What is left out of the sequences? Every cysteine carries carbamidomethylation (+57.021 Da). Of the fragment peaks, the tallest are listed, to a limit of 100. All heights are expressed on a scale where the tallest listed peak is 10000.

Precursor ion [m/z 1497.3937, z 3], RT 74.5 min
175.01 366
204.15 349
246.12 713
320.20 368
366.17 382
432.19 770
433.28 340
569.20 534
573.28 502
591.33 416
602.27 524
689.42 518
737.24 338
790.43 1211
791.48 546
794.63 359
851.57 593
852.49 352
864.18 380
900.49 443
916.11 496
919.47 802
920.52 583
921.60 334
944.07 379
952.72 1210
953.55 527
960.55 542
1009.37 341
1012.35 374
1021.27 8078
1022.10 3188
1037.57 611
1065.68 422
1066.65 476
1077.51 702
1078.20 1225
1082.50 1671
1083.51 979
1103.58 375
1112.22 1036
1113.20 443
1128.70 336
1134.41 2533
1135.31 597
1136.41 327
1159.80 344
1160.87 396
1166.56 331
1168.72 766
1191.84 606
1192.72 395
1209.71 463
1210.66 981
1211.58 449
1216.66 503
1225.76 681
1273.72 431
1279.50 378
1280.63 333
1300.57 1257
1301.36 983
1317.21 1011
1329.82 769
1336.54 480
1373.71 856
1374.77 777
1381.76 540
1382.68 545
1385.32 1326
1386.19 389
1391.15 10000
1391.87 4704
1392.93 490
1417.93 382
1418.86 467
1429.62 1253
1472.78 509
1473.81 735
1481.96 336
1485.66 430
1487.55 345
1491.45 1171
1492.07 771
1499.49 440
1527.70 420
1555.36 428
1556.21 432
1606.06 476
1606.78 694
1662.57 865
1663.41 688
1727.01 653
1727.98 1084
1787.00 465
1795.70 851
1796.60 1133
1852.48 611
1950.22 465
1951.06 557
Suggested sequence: GFDPSSPVLHELTFQAMSYDLLPIENDVYKYETSGIGEAR picked at isotope +1
Reliability: 35%
Competing matches: GFDPSSPVLHELTFQAMSYDLLPIEN[Deamidated]DVYKYETSGIGEAR - 35%
Deamidation and a 13C precursor both add about 1 Da.
Ions assigned for the first candidate:
1391.15 y37+++
1021.27 y18++
1134.41 y20++
1082.50 y10+
1300.57 y34+++
790.43 y8+
1491.45 parent-H2O+++
1112.22 b20++
1210.66 y11+
1083.51 y10+ isotope
1662.57 y29++
1373.71 y12+
1795.70 y31++
919.47 y9+
1374.77 y12+ isotope
432.19 y4+
1168.72 b21++
246.12 y2+
1037.57 b10+
851.57 y15++
920.52 y9+ isotope
791.48 y8+ isotope
602.27 y6+
689.42 y7+
1472.78 y13+
573.28 b6-H2O+
1950.22 y34++
1211.58 y11+ isotope
900.49 b9+
1555.36 y27++
1527.70 b14+
591.33 b6+
1417.93 y25++
320.20 b3+
1481.96 y26++
1166.56 b11+

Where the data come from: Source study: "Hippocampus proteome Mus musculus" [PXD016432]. Sample source (organism): Mus musculus. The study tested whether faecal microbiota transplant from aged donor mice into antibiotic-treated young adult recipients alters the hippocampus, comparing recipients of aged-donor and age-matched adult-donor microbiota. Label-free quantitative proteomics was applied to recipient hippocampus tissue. Proteolytic enzyme: trypsin. The spectra come from Orbitrap Fusion ETD, and fragmentation was by HCD. Fragment masses are of low resolution, good to about 0.5 m/z.